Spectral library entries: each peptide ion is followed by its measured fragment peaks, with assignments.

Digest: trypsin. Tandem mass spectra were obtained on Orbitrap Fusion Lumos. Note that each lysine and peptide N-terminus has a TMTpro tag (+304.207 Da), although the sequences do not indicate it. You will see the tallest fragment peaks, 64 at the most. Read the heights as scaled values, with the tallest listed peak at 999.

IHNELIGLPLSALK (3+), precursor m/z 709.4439
183.149 76 internal LP-CO
211.143 46 internal LP
226.825 71
230.169 20
244.092 12 internal NE
267.170 10
278.182 54 b2^2
280.164 26 internal PLS-H2O
298.175 43 internal PLS
305.213 26 intact tag
335.203 204 b3^2
351.202 28
369.212 31 internal PLSA
385.727 152
390.302 25 a1
399.223 27
399.724 999 b4^2
418.298 83 b1
442.268 150
447.260 49 b5-H2O^2
451.319 245 y1
456.266 447 b5^2
466.807 46 y6^2
498.811 46
512.808 76 b6^2
532.359 29
541.318 277 b7^2
555.356 96 b2
564.403 177 y2
567.876 36
617.411 18
635.440 114 y3
645.922 72
669.400 34 b3
702.461 17
702.968 18
704.461 17 y4-H2O
722.471 225 y4
770.445 13 a4
798.440 83 b4
815.465 16
835.554 59 y5
883.528 21 a5
911.525 75 b5
914.599 14 y6-H2O
932.607 253 y6
1024.608 40 b6
1081.629 72 b7
1102.716 20 y8
1166.721 25 a8
1194.714 34 b8
Confidence in the match: almost certain